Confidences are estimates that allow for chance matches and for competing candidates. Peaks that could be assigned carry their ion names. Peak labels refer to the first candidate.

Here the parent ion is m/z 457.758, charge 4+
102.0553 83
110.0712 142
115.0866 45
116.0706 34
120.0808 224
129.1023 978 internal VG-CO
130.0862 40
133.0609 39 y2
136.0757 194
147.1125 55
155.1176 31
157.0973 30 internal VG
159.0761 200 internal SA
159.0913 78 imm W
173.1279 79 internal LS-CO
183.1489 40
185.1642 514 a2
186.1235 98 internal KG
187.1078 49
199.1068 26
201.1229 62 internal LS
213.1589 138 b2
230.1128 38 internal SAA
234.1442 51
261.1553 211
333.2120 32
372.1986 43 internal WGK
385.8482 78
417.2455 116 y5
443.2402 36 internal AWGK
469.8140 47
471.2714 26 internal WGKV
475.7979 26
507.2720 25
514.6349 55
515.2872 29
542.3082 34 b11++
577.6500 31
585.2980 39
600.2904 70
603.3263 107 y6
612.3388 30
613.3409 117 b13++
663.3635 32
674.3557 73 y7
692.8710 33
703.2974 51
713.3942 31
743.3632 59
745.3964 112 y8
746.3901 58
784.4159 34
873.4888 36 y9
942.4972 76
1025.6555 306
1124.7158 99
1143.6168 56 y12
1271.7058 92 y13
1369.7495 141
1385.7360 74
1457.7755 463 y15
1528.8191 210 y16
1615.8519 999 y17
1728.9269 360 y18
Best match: VLSAADKGNVKAAWGKVGG, probability 98%
Elemental formula: C81H134N24O24
Intensity explained: 66%
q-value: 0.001
Species: Bos taurus
Residues the ladder does not order: A5-D6, G8-V10, G15-V17

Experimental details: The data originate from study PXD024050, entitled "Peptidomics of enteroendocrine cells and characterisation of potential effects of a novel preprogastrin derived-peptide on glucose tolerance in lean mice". The sample material stems from Mus musculus. The spectra come from peptides that were not subjected to protease digestion. Analysis was carried out on Q Exactive.